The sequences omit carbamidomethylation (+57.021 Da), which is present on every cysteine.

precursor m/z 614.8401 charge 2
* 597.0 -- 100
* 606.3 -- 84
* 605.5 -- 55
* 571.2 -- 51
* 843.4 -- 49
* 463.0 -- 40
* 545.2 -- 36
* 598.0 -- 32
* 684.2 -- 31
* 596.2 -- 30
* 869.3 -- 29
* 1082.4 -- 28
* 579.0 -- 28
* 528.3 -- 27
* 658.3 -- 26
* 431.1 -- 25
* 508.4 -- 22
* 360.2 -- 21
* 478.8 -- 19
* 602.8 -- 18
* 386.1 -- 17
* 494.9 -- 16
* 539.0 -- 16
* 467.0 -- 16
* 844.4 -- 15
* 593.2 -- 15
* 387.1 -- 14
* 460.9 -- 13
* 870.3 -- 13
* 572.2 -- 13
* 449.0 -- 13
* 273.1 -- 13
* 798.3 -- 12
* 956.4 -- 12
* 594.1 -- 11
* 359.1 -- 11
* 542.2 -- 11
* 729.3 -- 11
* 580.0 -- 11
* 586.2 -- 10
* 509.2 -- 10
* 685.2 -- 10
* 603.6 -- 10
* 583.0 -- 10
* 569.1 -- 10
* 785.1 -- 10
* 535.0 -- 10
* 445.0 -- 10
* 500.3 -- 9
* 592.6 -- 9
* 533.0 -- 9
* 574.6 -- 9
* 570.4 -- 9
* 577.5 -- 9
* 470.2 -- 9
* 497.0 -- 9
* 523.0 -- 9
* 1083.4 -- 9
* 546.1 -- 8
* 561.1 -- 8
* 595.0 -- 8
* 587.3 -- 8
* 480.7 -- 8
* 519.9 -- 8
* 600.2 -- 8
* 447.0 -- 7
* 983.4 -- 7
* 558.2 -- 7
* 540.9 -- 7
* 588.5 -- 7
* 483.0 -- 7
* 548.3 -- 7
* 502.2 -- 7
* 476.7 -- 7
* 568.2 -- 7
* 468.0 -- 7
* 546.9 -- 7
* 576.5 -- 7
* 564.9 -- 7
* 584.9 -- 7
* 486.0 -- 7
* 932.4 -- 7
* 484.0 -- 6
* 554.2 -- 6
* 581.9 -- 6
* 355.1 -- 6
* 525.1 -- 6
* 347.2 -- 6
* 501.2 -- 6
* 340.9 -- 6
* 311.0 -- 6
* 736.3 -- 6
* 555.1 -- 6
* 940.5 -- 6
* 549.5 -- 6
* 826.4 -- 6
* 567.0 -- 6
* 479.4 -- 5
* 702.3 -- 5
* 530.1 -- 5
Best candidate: (+26)-M(ox)VINALNANVK (probable, 85%); or something else (outside chance, 15%)
Calculated monoisotopic mass: 1227.6645 Da; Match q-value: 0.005; Source protein: Malate synthase A (aceB, P08997); Location: 102-112; Protein's organism: Escherichia coli; Neutral mass: 1227.666 Da; Order not shown by the fragments: M1-V2
Marked peaks:
273.1 b2+ or y5++
360.2 y3+
386.1 b3+
431.1 y4+
478.8 y9++
483.0 b4-NH3+
545.2 y5+
546.1 y5+ M+1
554.2 b5-NH3+
571.2 b5+
572.2 b5+ M+1
605.5 precursor-H2O++
658.3 y6+
684.2 b6+
685.2 b6+ M+1
729.3 y7+
798.3 b7+
826.4 y8-NH3+
843.4 y8+
844.4 y8+ M+1
869.3 b8+
870.3 b8+ M+1
956.4 y9+
983.4 b9+
1082.4 b10+
1083.4 b10+ M+1

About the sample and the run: Sample organism: Escherichia coli. Experimental condition: method: C18 nanoLC, Orbitrap Fusion Lumos, positive mode, DDA CID. The protease used was trypsin. For these spectra the fragmentation method was CID. Fragment m/z values are accurate only to about 0.5.